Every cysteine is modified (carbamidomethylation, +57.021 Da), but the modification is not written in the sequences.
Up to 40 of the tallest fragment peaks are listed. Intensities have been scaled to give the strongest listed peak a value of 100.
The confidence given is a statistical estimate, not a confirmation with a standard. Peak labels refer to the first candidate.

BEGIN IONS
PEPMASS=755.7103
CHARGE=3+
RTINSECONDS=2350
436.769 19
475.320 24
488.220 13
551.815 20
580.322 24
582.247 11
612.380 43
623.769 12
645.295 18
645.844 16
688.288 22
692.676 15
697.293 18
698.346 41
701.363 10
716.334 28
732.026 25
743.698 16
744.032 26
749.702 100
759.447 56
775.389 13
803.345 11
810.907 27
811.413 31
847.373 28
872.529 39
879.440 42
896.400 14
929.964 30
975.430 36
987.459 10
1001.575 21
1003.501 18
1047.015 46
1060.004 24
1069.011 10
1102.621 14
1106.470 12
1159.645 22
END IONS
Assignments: {"y4": 475.320, "y5": 612.380, "y6": 759.447, "y7": 872.529, "y7^2": 436.769, "y8": 1001.575, "y9": 1102.621, "y9^2": 551.815, "y10": 1159.645, "y10^2": 580.322, "y11^2": 645.844, "y13^2": 775.389, "y14^2": 810.907, "y15^2": 879.440, "y16^2": 929.964, "y17^2": 1003.501, "y18^2": 1047.015, "y18^3": 698.346, "y19^3": 732.026, "b6": 645.295, "b7": 716.334, "b8": 847.373, "b9": 975.430, "b9^2": 488.220, "b10": 1106.470, "b11^2": 582.247, "b13^2": 697.293, "b19^2": 1060.004, "y12-NH3^2": 701.363, "b12-H2O^2": 623.769, "b13-H2O^2": 688.288, "prec-H2O^3": 749.702, "y14^2 M+1": 811.413}
Peptide: ATSFTHAMQMGTEIFHSLKK (99%)
Modified residues: none
Monoisotopic mass: 2264.1082 Da
Precursor mass error: +0.4 ppm
Intensity explained: 90%
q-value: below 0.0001

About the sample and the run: Sample from Flavobacterium sp. F52. Sample details: material: whole cells; medium: minimal A medium with glucose. Enzyme used for proteolysis: trypsin. Acquired on Orbitrap Fusion.